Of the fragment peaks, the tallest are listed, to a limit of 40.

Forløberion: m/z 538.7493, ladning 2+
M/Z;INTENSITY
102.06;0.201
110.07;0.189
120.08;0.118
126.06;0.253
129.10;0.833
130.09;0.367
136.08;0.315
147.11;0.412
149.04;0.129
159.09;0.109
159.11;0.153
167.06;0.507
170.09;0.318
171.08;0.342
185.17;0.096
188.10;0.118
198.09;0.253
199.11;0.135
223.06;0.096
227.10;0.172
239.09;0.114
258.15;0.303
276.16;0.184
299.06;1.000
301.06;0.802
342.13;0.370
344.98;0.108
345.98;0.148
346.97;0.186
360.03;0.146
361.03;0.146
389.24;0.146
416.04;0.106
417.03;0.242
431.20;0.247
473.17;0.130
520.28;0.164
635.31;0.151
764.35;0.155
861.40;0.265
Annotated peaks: 129.10 (y1-H2O); 147.11 (y1); 342.13 (internal PED); 130.09 (y1-NH3); 258.15 (y2-H2O); 861.40 (y7); 198.09 (b2-H2O); 431.20 (y7^2); 102.06 (imm(E)); 276.16 (y2); 520.28 (y4); 764.35 (y6); 635.31 (y5); 389.24 (y3); 473.17 (internal PEDM); 188.10 (a2)
Proposed peptide: QSPEDMLEK, probability 0.99
Modifications: none | Precursor error: -1.4 ppm | Intensity explained: 42% | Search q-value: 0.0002 | Order taken from the database: Q1-S2

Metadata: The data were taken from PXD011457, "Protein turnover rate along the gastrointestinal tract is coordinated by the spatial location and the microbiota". Taxonomy: Mus musculus. Sample conditions: fraction: SAX fraction pH 3. The digest was prepared with trypsin. The peptide ions were fragmented by HCD.